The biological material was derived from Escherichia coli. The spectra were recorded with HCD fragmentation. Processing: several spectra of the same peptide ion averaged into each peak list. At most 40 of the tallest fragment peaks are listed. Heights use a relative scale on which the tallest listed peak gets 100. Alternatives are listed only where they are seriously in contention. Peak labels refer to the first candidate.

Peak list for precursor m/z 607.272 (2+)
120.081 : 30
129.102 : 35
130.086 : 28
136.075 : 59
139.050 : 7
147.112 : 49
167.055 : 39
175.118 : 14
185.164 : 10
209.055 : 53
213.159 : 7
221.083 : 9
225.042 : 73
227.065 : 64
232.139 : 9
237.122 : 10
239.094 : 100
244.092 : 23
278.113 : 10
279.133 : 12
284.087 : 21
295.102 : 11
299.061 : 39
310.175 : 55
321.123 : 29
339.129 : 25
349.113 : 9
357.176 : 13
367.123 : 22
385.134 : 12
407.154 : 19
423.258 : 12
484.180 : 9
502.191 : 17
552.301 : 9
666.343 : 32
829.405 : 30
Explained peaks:
- y1, 147.112
- y2, 310.175
- y3, 423.258
- y4, 552.301
- y5, 666.343
- y6, 829.405
- b2, 227.065
- b3, 284.087
- b4, 385.134
- y1-18, 129.102
- y1-17, 130.086
- b2-18, 209.055
- b4-18, 367.123
- internal NE, 244.092
- internal YN, 278.113
- internal NEI, 357.176
- internal YNE, 407.154
- immonium Y, 136.075
Best candidate: E[Glu->pyro-Glu]N[Deamidated]GTYNEIYK
Match probability: 0.99
Also possible: nothing close
Molecular formula: C54H76N12O20 | Matched intensity: 54% | From protein: Glutamine-binding periplasmic protein (glnH, P0AEQ3) | Location: 231-240 | Order not fixed by the main ion series: E1-N2